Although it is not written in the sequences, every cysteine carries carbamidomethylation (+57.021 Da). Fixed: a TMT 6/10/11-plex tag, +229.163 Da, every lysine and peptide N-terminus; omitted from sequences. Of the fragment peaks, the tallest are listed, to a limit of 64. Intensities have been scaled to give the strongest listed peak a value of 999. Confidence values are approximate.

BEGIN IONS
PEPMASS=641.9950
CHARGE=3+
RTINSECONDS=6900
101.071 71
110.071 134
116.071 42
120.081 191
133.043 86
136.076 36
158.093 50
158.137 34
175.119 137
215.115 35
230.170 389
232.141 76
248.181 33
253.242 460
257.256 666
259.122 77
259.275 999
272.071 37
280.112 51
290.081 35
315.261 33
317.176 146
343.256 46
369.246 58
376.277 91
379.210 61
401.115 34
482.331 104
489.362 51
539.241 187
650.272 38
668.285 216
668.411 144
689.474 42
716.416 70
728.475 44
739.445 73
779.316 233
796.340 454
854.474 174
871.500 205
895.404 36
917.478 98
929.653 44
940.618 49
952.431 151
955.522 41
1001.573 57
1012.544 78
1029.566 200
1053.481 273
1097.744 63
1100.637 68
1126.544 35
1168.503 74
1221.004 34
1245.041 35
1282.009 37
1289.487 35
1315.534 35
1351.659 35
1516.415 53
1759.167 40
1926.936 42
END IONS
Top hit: RLWADTGVQECFGR
Probability: 99%
Modifications: only the fixed ones
Explained intensity: 50%
Backbone bonds with an ion: 10 of 13
Source protein: Guanine nucleotide-binding protein G(O) subunit alpha (MGAL_10B080115, A0A8B6BYM8)
Residues: 123-136
Observed mass: 1922.963 Da
Explained peaks:
m/z 101.071: imm. Q
m/z 120.081: imm. F
m/z 133.043: imm. C(cam)
m/z 158.093: y1-NH3
m/z 175.119: y1
m/z 215.115: y2-NH3
m/z 230.170: intact tag
m/z 232.141: y2
m/z 272.071: int. EC-H2O
m/z 290.081: int. EC
m/z 379.210: y3
m/z 482.331: b2-NH3
m/z 539.241: y4
m/z 650.272: y5-H2O
m/z 668.285: y5
m/z 668.411: b3-NH3
m/z 739.445: b4-NH3
m/z 779.316: y6-NH3
m/z 796.340: y6
m/z 854.474: b5-NH3
m/z 871.500: b5
m/z 895.404: y7
m/z 952.431: y8
m/z 955.522: b6-NH3
m/z 1001.573: a7
m/z 1012.544: b7-NH3
m/z 1029.566: b7
m/z 1053.481: y9
m/z 1168.503: y10

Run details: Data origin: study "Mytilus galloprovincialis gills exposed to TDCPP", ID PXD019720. Derived from Mytilus galloprovincialis. Experimental condition: run type: fraction series; material: gills; mixed conditions: control, solvent control (acetone) and TDCPP 10 µg/L at 7 and 28 days; extract: high pH reversed-phase peptide fraction; fraction: fraction 6. The sample was digested using trypsin. MS instrument: LTQ Orbitrap Elite.